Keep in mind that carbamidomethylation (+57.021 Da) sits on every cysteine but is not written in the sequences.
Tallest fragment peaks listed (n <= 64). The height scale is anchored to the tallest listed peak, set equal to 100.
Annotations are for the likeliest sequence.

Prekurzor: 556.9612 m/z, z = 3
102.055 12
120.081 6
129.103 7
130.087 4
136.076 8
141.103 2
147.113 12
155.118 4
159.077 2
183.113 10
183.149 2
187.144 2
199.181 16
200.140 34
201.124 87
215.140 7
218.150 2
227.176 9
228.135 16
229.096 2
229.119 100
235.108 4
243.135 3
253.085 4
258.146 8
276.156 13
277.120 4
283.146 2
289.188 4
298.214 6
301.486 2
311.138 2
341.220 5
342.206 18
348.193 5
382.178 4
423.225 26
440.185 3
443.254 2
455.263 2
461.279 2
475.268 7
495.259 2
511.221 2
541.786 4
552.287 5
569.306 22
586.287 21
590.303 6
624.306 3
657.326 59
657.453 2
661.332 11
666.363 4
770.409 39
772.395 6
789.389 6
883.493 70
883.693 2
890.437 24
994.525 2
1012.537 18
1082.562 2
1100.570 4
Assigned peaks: 147.113 (y1 +K) | 218.150 (y2 +A) | 289.188 (y3 +A) | 475.268 (y4 +W) | 661.332 (y6 +AD) | 789.389 (y7 +Q) | 890.437 (y8 +T) | 1100.570 (y10 +PL) | 228.135 (b2 +NI) | 341.220 (b3 +I) | 455.263 (b4 +N) | 569.306 (b5 +N) | 666.363 (b6 +P) | 129.103 (y1-H2O) | 130.087 (y1-NH3) | 201.124 (y2-NH3) | 1082.562 (y10-H2O) | 541.786 (y10-H2O++) | 200.140 (a2)
Sequence: NIINNPLTQADWAAK
Probability correct: 0.99
Modified residues: none | Formula: C74H117N21O23 | Explained intensity: 33% | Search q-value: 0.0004 | Source protein: Myosin-9 (MYH9, P14105) | Stretches of unproven order: N1-I2, A10-D11
Probable second peptide in the scan: VELIAYFEK [z=2] - 229.119 (b2) | 276.156 (y2) | 423.225 (y3) | 586.287 (y4) | 657.326 (y5) | 770.409 (y6) | 883.493 (y7) | 1012.537 (y8)

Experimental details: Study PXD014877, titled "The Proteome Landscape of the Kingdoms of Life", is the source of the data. The sample: organism: Gallus gallus; fraction: high-pH fraction 7. Digestion enzyme: trypsin. Precursors were fragmented using HCD; instrument: Q Exactive.